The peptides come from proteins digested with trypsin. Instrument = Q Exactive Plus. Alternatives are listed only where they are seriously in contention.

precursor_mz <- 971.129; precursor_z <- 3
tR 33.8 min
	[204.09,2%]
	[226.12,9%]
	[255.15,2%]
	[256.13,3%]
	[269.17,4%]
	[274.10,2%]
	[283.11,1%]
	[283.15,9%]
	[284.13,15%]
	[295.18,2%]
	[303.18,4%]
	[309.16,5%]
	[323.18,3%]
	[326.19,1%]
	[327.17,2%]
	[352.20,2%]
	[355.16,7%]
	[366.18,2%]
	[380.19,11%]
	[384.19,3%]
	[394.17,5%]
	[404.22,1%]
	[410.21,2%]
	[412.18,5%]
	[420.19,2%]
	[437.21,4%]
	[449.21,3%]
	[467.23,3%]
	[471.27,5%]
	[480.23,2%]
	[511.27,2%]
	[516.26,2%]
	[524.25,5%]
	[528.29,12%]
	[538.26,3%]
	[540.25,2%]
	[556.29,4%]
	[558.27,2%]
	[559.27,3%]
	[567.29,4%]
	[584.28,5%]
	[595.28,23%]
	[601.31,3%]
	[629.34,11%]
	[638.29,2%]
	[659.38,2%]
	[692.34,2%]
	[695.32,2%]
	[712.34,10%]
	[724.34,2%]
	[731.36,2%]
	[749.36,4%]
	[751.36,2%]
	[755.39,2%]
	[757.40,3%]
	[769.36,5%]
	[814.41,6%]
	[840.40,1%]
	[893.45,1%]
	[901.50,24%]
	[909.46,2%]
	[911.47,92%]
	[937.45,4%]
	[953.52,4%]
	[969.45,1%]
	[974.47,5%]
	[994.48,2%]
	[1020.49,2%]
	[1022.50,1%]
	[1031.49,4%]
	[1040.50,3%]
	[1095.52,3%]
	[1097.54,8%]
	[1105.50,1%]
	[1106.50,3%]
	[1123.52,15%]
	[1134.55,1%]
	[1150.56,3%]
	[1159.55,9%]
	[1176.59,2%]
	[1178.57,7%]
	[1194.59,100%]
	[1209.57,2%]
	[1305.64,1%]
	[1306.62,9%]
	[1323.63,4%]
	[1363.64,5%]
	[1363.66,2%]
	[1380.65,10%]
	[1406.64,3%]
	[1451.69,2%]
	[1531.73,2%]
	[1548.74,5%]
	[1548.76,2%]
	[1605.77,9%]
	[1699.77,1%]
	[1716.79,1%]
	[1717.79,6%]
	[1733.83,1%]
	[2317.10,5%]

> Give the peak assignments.
  256.13 y6-NH3^2+
  303.18 y3
  309.16 b4
  355.16 internal PAGE
  380.19 b5
  384.19 internal PGQT
  412.18 internal EPGQ
  437.21 internal PGPQG
  449.21 b6-H2O
  467.23 b6
  471.27 y5
  524.25 b7
  528.29 y6
  538.26 internal PGQTGP
  567.29 a8
  584.28 internal PGPQGF
  595.28 b8
  629.34 y7
  692.34 b9
  749.36 b10
  757.40 y8
  814.41 y9
  911.47 y10
  974.47 b12
  1022.50 y11-H2O
  1031.49 b13
  1040.50 y11
  1097.54 y12
  1150.56 a14
  1178.57 b14
  1194.59 y13
  1306.62 b15
  1323.63 y14
  1363.64 b16
  1380.65 y15
  1451.69 y16
  1531.73 b18
  1548.74 y17
  1605.77 y18
  1699.77 b20-H2O
  1716.79 y19-NH3
  1717.79 b20
  1733.83 y19
  2317.10 y25

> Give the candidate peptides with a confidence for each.
GPPGASGAPGPQGFQGPAGEPGEPGQTGPAGAR
Estimated confidence: 99%
Other possibilities: none in contention